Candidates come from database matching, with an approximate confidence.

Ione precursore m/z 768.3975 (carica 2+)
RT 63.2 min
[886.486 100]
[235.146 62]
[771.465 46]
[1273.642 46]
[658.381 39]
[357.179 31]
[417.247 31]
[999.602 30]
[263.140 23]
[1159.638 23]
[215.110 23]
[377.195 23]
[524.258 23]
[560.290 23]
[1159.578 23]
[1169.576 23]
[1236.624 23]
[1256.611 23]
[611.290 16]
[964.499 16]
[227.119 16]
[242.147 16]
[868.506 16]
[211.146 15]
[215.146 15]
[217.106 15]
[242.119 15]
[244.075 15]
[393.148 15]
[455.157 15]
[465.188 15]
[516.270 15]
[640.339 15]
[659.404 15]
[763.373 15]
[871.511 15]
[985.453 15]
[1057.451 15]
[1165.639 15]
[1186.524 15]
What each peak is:
  235.146 a2
  242.147 internal-IQ
  263.140 b2
  417.247 y3
  658.381 y5
  771.465 y6
  886.486 y7
  999.602 y8
  1256.611 y10-NH3
  1273.642 y10
Proposed peptides:
1) VYNC(+57.02)LDIQIIER - firm
PTMs: carbamidomethylation on C4; Chemical formula: C67H110N18O21S; Theoretical neutral mass: 1534.7814 Da; Share of listed intensity explained: 44%; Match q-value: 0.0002; Measured neutral mass: 1534.780 Da; Order not fixed by the main ion series: V1-Y2, N3-C4, Q8-I9, I10-R12

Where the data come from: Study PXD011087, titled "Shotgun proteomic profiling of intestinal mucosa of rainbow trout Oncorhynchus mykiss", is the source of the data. Sampled organism(s): Oncorhynchus mykiss. Sample details: material: posterior intestinal mucosa; treatment: Yersinia ruckeri biotype 1 (CSF007-82) bath exposure; time: 3 days post exposure; extract: FASP tryptic digest. The digesting enzyme was trypsin. Instrument used: TripleTOF 5600.